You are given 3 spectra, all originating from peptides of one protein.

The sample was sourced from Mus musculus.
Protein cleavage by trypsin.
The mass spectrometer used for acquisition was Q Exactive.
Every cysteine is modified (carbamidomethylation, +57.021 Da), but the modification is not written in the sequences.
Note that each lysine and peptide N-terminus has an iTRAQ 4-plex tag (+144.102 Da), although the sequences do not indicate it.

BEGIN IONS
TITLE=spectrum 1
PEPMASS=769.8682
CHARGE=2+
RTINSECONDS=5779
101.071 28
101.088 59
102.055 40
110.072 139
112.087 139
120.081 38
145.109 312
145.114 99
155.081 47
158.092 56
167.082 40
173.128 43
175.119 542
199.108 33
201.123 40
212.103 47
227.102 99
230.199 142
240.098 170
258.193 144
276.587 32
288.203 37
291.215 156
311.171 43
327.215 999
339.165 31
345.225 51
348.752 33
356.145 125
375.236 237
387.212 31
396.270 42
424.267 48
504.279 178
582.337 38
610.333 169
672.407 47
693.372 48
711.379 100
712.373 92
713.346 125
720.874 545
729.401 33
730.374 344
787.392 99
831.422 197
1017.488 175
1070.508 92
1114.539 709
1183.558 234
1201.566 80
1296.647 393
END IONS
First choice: LS[Phospho]PGETPEESLR - secure, 99%
Peak assignments: 102.055 (immonium E) | 112.087 (immonium R-NH3) | 145.109 (tag ion) | 155.081 (PG internal) | 158.092 (y1-NH3) | 173.128 (SL-CO internal) | 175.119 (y1) | 199.108 (TP internal) | 201.123 (SL internal) | 227.102 (PE internal) | 230.199 (a1) | 258.193 (b1) | 288.203 (y2) | 327.215 (b2-H3PO4) | 356.145 (PEE internal) | 375.236 (y3) | 424.267 (b3-H3PO4) | 504.279 (y4) | 610.333 (b5-H3PO4) | 711.379 (b6-H3PO4) | 713.346 (y6-NH3) | 720.874 (p-H3PO4(2+)) | 730.374 (y6) | 831.422 (y7) | 1017.488 (y9) | 1114.539 (y10) | 1183.558 (y11-H3PO4)

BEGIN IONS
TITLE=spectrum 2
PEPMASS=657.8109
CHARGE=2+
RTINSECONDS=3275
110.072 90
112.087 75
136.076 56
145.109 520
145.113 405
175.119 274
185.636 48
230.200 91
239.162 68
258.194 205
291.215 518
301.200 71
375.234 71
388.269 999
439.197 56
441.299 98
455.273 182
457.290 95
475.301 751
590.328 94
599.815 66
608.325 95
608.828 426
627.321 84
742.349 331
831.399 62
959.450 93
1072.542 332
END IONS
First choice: LAGS[Phospho]GDDSPK - secure, 99%
Peak assignments: 145.109 (tag ion) | 230.200 (a1) | 258.194 (b1) | 291.215 (y1) | 388.269 (y2) | 455.273 (b4-H3PO4) | 457.290 (y3-H2O) | 475.301 (y3) | 590.328 (y4) | 608.828 (p-H3PO4(2+)) | 627.321 (b6-H3PO4) | 742.349 (b7-H3PO4) | 831.399 (y7-H3PO4) | 959.450 (y9-H3PO4)

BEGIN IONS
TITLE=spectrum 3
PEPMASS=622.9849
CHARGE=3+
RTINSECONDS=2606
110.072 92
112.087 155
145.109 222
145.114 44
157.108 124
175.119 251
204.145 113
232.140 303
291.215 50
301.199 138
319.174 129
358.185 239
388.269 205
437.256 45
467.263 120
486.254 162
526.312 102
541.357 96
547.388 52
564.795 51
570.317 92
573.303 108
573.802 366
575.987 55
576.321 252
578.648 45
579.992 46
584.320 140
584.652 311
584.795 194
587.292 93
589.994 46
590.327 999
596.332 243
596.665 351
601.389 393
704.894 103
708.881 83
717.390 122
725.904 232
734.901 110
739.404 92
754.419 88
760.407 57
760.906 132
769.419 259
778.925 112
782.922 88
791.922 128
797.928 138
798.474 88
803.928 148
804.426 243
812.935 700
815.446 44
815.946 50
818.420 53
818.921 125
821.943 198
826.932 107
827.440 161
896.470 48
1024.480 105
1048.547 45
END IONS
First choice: SSPGNLRDQS[Phospho]PKGR - secure, 99%
Peak assignments: 112.087 (immonium R-NH3) | 145.109 (tag ion) | 157.108 (y1-H2O) | 175.119 (y1) | 204.145 (a1) | 232.140 (b1) | 301.199 (y4(2+)) | 319.174 (b2) | 486.254 (b8(2+)) | 584.795 (b10-H3PO4(2+)) | 587.292 (b5) | 590.327 (p-H3PO4(3+)) | 601.389 (y4) | 725.904 (y12-H3PO4(2+)) | 769.419 (b12-H3PO4(2+)) | 797.928 (b13-H3PO4(2+)) | 798.474 (y6-H3PO4) | 818.420 (b12(2+))

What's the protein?
Phostensin (Ppp1r18, Q8BQ30).

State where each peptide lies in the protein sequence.
SSPGNLRDQSPKGR (125-138), LSPGETPEESLR (193-204), LAGSGDDSPK (205-214).

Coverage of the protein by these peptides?
They account for 36 of the protein's 594 residues (6%).